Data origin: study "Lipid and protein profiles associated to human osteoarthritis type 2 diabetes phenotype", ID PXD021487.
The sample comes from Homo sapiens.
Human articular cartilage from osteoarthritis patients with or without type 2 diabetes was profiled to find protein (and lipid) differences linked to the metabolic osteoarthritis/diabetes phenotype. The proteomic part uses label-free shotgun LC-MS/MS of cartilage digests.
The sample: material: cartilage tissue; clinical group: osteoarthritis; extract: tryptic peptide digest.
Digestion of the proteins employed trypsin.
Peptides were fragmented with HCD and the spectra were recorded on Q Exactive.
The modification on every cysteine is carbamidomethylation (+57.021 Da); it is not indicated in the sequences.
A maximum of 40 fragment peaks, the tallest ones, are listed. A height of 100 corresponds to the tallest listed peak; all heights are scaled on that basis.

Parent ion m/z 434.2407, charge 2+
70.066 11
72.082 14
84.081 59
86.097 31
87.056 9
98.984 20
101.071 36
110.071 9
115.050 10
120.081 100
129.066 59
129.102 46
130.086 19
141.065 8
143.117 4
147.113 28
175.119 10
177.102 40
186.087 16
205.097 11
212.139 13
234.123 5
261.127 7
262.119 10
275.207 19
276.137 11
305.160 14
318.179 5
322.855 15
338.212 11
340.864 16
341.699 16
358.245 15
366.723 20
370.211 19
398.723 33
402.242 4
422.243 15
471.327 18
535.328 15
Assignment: AGGFLM[Oxidation]KK
Certainty: confident, 99%
Close rivals: n/a
Formula: C39H66N10O10S
Monoisotopic mass: 866.4684 Da
Precursor mass error: -1.8 ppm
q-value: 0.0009
Source protein: Phosphoglycerate kinase 1 (PGK1, P00558)
Protein positions: 185-192
Residues the ladder does not order: none
Peak identities: y1 at 147.113; y2 at 275.207; y3 at 422.243; y4 at 535.328; y5++ at 341.699; y6++ at 370.211; y7++ at 398.723; b2 at 129.066; b3 at 186.087; y1-H2O at 129.102; y1-NH3 at 130.086; y3-CH4SO at 358.245; y4-CH4SO at 471.327; y6-CH4SO++ at 338.212; y7-CH4SO++ at 366.723; a2 at 101.071; prec-CH4SO++ at 402.242; internal-GG-CO at 87.056; internal-GG at 115.050; internal-GF-CO at 177.102; internal-GF at 205.097; internal-LM[Oxidation] at 261.127; internal-GGF at 262.119; internal-M[Oxidation]K at 276.137; internal-GFL at 318.179; imm(K-NH3) at 84.081; imm(L/I) at 86.097; imm(F) at 120.081